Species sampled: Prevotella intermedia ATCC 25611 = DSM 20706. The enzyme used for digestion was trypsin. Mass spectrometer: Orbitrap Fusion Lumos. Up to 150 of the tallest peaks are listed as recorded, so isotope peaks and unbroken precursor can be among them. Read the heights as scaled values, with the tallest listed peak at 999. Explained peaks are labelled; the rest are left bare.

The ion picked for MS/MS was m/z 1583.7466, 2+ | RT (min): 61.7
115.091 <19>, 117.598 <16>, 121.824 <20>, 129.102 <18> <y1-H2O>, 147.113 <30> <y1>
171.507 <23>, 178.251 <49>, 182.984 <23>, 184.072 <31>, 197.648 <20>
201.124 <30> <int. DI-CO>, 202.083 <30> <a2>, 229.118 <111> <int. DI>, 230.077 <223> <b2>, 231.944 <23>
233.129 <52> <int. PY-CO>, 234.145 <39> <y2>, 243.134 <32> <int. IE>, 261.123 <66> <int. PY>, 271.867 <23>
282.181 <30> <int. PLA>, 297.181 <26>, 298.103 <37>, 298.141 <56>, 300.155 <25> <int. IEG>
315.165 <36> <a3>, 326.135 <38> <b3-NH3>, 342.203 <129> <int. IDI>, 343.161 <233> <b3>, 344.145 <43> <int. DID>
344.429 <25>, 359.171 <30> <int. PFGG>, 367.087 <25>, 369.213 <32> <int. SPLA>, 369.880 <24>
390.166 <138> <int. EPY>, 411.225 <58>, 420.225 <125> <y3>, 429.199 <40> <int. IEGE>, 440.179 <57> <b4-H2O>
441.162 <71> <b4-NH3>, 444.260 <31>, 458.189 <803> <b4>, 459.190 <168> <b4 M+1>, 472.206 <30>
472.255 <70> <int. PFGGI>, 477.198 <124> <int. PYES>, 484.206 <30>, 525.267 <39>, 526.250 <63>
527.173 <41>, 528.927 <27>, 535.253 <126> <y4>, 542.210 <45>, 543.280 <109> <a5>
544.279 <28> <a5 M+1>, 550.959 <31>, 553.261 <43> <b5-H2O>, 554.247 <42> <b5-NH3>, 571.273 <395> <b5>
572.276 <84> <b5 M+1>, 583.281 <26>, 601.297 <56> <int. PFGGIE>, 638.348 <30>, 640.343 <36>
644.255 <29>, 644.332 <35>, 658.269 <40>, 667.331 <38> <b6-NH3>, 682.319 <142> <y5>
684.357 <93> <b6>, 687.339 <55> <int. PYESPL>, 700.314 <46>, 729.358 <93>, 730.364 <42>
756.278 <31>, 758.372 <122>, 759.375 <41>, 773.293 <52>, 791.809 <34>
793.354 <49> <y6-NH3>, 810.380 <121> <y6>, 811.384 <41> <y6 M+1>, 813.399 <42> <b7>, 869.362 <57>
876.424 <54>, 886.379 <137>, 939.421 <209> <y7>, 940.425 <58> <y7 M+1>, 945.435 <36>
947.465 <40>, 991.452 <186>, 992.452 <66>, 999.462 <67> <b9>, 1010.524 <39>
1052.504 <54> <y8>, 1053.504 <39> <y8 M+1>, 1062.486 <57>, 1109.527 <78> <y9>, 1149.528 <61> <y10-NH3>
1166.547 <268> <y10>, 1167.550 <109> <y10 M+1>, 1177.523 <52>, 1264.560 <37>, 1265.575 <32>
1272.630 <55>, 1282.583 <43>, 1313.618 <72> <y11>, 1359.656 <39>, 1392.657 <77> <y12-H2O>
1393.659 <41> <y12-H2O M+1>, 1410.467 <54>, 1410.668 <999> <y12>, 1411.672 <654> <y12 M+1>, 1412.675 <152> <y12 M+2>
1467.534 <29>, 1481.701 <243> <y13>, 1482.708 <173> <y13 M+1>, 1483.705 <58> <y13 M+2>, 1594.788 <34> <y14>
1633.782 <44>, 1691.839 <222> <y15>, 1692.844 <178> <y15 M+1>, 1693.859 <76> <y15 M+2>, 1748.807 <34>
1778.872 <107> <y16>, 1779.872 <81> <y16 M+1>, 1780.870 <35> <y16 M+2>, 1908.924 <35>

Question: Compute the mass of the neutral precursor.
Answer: Subtract 1.00728 from the m/z and multiply the result by 2: 3165.479 Da.

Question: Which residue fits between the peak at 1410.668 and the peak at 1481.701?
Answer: Here the gap is 71.033, a match for alanine (A) with its residue mass of 71.037.

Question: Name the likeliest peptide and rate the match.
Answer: NDIDIIEGEPYESPLAPFGGIEQFDWSK
Match confidence: high